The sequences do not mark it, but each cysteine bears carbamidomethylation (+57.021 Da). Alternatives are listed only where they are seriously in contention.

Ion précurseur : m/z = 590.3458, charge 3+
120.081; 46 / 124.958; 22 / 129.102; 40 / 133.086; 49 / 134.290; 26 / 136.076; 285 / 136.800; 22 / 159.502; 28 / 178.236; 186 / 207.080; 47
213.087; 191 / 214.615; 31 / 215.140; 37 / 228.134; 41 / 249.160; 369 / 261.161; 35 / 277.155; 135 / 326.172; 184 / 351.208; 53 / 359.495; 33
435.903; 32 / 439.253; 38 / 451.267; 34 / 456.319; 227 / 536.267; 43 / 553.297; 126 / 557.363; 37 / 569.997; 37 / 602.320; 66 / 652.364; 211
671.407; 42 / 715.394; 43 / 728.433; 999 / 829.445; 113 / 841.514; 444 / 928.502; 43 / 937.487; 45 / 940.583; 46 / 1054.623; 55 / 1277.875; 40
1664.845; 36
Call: IYPDILNVIGNTPLVK
Confidence: 99%
Mods: none | Calculated monoisotopic mass: 1768.0135 Da | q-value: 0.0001 | From protein: Cystathionine beta-synthase (LOC113504890, A0A7E5WSQ6) | Neutral mass: 1768.016 Da
What each peak is:
129.102 y1-18
136.076 imm. Y
213.087 int. PD
228.134 int. LN
249.160 a2
277.155 b2
326.172 int. PDI
439.253 int. PDIL
456.319 y4
553.297 int. PDILN
557.363 y5
602.320 b5
652.364 int. PDILNV
671.407 y6
715.394 b6
728.433 y7
829.445 b7
841.514 y8
928.502 b8
940.583 y9
1054.623 y10

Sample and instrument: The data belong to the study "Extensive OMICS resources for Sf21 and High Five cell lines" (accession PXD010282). Species in the dataset: Spodoptera frugiperda and Trichoplusia ni. Proteins were proteolysed with trypsin. Peaks come from MaxQuant's processed lists, in which most multiply charged fragments are given as 1+.